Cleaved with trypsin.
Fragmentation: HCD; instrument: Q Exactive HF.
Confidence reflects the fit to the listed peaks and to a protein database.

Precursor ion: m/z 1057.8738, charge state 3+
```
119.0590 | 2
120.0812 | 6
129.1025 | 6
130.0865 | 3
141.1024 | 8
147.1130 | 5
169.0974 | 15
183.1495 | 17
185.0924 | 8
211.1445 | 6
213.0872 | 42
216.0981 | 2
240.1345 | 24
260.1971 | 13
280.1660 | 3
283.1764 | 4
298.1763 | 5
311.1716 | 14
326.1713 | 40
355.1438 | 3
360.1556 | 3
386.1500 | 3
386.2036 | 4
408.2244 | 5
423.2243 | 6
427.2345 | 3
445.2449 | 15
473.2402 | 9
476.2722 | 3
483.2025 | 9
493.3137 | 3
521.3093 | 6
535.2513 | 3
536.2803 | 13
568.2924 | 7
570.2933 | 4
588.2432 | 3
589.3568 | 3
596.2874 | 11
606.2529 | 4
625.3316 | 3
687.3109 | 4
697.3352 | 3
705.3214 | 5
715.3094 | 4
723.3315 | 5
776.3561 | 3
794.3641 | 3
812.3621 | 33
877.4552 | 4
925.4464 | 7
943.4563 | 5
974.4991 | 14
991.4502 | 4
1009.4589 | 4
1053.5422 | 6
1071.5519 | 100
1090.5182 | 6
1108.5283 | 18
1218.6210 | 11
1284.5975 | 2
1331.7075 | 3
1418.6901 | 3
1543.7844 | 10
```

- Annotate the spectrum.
  * 147.1130 = y1
* 260.1971 = y2
* 476.2722 = y4
* 589.3568 = y5
* 974.4991 = y8
* 1071.5519 = y9
* 536.2803 = y9^2
* 1218.6210 = y10
* 1331.7075 = y11
* 1543.7844 = y13
* 723.3315 = b8
* 794.3641 = b9
* 1009.4589 = b11
* 1108.5283 = b12
* 1418.6901 = b16
* 129.1025 = y1-H2O
* 130.0865 = y1-NH3
* 1053.5422 = y9-H2O
* 606.2529 = b7-H2O
* 705.3214 = b8-H2O
* 776.3561 = b9-H2O
* 991.4502 = b11-H2O
* 1090.5182 = b12-H2O
* 141.1024 = int. PA-CO
* 169.0974 = int. PA
* 183.1495 = int. PI-CO
* 185.0924 = int. PD-CO
* 211.1445 = int. PI
* 213.0872 = int. PD
* 216.0981 = int. TN
* 240.1345 = int. PAA
* 311.1716 = int. NVP
* 326.1713 = int. IPD
* 355.1438 = int. PPC[Carbamidomethyl]
* 386.1500 = int. PC[Carbamidomethyl]Q
* 386.2036 = int. VATN
* 408.2244 = int. PAAAP
* 423.2243 = int. PIPD
* 473.2402 = int. PDLF
* 483.2025 = int. PPC[Carbamidomethyl]Q
* 521.3093 = int. PAAAPI
* 570.2933 = int. PDLFP
* 596.2874 = int. PPC[Carbamidomethyl]QI
* 697.3352 = int. PPC[Carbamidomethyl]QIT
* 715.3094 = int. PC[Carbamidomethyl]QITD
* 120.0812 = imm(F)

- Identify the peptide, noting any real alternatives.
  TSSGGSFVATNVPAAAPIPDLFPPC[Carbamidomethyl]QITDLK, 0.99

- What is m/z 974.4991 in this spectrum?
  The annotation at m/z 974.4991 is y8, which stands for the last 8 residues (PCQITDLK), charge 1+.

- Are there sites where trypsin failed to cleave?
  Missed sites: 0.

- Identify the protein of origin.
  Calcium-activated chloride channel regulator 1 (Clca1, Q9D7Z6), residues 730 to 760.